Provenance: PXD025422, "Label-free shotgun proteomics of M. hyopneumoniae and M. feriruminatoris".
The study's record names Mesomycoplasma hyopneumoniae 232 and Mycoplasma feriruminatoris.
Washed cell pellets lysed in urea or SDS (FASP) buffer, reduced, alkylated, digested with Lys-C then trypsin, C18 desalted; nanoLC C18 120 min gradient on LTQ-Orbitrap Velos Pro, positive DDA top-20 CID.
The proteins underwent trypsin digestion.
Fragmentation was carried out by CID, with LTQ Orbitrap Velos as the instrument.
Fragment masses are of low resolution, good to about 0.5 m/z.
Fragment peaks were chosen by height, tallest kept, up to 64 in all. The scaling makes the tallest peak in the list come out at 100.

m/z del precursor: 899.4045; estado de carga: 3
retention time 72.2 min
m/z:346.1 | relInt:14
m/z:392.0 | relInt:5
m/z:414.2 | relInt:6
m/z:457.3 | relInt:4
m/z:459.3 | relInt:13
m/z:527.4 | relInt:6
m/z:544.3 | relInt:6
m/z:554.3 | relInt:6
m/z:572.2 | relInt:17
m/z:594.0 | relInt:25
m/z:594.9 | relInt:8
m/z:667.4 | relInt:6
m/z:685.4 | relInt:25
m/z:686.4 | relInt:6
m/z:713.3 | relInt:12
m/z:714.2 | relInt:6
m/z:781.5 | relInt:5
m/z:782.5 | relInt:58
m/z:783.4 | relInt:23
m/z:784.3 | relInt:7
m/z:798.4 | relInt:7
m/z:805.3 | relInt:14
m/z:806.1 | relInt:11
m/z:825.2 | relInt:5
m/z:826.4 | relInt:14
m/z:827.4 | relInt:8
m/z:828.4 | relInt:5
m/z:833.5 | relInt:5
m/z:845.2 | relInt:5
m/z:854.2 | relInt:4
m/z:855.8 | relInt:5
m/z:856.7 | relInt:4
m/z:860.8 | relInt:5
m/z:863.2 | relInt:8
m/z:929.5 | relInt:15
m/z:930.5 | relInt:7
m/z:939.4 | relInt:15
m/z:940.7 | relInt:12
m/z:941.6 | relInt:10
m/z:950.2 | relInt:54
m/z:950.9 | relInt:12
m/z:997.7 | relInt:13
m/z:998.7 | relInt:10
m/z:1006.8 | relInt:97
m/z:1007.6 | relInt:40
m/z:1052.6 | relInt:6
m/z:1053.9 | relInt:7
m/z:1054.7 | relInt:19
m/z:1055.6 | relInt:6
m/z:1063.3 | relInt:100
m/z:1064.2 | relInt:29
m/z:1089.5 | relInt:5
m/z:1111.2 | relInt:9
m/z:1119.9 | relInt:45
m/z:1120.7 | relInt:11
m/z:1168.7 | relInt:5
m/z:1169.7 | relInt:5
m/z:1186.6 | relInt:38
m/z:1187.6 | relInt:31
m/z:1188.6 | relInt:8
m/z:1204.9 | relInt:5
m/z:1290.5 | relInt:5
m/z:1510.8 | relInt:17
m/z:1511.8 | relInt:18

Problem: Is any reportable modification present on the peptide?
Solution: Yes, the peptide is modified: carbamidomethylation on C16.

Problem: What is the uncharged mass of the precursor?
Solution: M = (m/z − 1.00728) × 3 = 2695.192 Da.

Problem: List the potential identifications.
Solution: DDDLLIISSDHGNDPC[Carbamidomethyl]FPGTNHTR
Confidence: near certain, 99%
Other candidates: none close

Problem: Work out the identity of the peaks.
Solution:
* 527.4 = y4
* 782.5 = y7
* 392.0 = y7^2+
* 929.5 = y8
* 1089.5 = y9
* 1186.6 = y10
* 594.0 = y10^2+
* 805.3 = y14^2+
* 950.2 = y17^2+
* 1063.3 = y19^2+
* 1119.9 = y20^2+
* 346.1 = b3
* 459.3 = b4
* 572.2 = b5
* 798.4 = b7
* 1510.8 = b14
* 554.3 = b5-18
* 685.4 = y6 or b6
* 997.7 = b18-18^2+ or y18-18^2+
* 1006.8 = y18^2+ or b18^2+
* 783.4 = y7 13C
* 930.5 = y8 13C
* 1187.6 = y10 13C
* 1511.8 = b14 13C

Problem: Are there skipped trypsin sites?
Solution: No, none.

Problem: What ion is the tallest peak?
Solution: The peak at m/z 1063.3 is the ion y19^2+, which here means the last 19 residues (IISSDHGNDPCFPGTNHTR), charge 2+.